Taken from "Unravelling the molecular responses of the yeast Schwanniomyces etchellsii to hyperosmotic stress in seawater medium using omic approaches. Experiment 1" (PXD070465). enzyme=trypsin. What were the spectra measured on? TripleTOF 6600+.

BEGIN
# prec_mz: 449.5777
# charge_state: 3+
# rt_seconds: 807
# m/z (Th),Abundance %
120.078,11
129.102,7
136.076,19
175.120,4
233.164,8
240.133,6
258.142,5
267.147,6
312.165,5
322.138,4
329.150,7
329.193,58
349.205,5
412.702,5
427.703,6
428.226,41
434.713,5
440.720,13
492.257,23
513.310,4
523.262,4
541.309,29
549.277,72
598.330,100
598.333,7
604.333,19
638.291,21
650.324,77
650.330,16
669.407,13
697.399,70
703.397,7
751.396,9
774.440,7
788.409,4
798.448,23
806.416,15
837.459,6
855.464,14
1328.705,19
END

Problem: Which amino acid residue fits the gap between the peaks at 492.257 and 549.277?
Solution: That is a gap of 57.020, so it matches glycine (G) (residue mass 57.021).

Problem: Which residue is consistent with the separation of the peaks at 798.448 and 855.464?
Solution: Gap: 57.016 | Match: glycine (G) | Residue mass: 57.021

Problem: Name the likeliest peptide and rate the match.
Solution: RGDVIGVTGYPGR
ID confidence: near certain, 99%

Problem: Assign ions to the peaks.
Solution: 136.076 is immonium Y, 175.120 is y1+, 312.165 is y3-NH3+, 322.138 is TGY internal, 329.193 is y3+, 349.205 is b7++, 428.226 is b4+, 492.257 is y4+, 541.309 is b5+, 549.277 is y5+, 598.330 is b6+, 650.324 is y6+, 669.407 is a7+, 697.399 is b7+, 788.409 is y8-H2O+, 798.448 is b8+, 806.416 is y8+, 837.459 is b9-H2O+, 855.464 is b9+